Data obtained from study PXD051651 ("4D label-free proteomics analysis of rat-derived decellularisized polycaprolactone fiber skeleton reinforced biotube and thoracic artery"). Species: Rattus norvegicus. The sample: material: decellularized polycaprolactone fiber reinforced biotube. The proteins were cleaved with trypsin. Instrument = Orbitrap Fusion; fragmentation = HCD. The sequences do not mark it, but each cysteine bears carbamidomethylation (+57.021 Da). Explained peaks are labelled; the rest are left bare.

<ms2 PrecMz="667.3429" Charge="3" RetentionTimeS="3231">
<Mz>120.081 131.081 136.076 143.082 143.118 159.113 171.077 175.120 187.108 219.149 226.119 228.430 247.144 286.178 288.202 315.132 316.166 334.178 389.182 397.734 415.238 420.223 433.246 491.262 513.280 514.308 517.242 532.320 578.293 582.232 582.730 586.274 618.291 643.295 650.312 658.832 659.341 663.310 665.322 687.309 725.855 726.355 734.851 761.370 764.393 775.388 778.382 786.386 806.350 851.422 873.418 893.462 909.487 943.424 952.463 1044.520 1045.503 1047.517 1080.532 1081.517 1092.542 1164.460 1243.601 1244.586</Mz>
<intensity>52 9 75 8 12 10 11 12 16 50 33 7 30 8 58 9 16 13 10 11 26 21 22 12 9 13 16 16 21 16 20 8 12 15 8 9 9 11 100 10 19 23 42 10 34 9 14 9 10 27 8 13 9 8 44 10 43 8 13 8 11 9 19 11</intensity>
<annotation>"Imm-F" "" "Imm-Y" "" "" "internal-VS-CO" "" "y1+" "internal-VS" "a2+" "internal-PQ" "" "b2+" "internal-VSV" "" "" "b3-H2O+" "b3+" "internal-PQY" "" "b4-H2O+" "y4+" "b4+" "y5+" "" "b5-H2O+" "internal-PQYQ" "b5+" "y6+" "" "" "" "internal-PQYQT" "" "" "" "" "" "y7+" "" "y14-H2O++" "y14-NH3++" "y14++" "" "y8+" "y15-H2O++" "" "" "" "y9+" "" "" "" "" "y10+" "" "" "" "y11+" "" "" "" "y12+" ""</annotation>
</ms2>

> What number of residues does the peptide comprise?
19 residues long.

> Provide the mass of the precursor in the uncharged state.
Result 1999.007 Da; calc: (m/z − 1.00728) × 3.

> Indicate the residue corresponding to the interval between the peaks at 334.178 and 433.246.
The separation is 99.068, consistent with valine (V) at residue mass 99.068.

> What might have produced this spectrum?
FVSVVPQYQTSVSSAGSTR [confident]

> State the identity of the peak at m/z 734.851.
The peak at m/z 734.851 belongs to y14++, i.e. the last 14 residues (PQYQTSVSSAGSTR), charge 2+.

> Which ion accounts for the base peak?
m/z 665.322 = y7+; the last 7 residues (SSAGSTR), charge 1+.

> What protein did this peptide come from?
Raftlin lipid raft linker 1 (Rftn1, A0ABK0M184), residues 172 to 190.